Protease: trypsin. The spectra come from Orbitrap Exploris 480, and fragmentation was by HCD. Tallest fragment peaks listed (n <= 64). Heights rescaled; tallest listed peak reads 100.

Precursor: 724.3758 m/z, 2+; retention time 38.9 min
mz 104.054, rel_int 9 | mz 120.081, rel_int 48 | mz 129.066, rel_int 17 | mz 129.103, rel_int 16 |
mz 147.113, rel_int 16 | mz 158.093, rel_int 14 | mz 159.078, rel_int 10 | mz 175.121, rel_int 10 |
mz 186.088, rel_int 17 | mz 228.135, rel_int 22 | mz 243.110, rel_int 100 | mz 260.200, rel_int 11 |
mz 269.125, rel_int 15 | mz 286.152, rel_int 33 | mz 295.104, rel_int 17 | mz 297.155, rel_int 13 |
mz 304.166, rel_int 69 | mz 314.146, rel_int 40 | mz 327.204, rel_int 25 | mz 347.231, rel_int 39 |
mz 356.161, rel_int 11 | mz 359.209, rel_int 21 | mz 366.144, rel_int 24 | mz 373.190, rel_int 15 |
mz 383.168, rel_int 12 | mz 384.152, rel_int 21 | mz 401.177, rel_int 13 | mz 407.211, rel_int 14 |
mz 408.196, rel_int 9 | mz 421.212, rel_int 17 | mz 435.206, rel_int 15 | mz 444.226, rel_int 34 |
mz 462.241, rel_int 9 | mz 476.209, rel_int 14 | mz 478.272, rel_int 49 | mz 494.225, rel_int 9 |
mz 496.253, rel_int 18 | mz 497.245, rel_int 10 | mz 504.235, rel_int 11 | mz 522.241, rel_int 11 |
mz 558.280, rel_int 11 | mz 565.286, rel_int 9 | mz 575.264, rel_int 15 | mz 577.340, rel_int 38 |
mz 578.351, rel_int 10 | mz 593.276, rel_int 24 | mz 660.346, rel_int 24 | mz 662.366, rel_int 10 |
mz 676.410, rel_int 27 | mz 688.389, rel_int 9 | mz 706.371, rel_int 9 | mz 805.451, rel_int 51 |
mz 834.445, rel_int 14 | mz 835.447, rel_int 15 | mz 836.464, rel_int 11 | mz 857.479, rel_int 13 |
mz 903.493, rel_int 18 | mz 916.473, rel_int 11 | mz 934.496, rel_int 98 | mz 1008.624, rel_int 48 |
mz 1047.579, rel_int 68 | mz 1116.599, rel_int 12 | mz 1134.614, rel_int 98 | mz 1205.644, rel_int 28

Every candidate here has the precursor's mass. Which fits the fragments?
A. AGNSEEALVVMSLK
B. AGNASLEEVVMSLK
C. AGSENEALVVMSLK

Candidate B: AGNASLEEVVMSLK. The b and y ion matches total 10 for A, 16 for B and 8 for C.

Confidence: 90%
Fragment ions: 104.05 Imm-M, 129.07 b2, 129.10 y1-18, 147.11 y1, 158.09 internal NA-28, 159.08 internal AS, 186.09 internal NA, 243.11 b3, 260.20 y2, 286.15 a4, 314.15 b4, 347.23 y3, 383.17 b5-18, 384.15 b5-17, 401.18 b5, 478.27 y4, 496.25 b6-18, 577.34 y5, 660.35 y12^2, 676.41 y6, 805.45 y7, 934.50 y8, 1047.58 y9, 1116.60 y10-18, 1134.61 y10, 1205.64 y11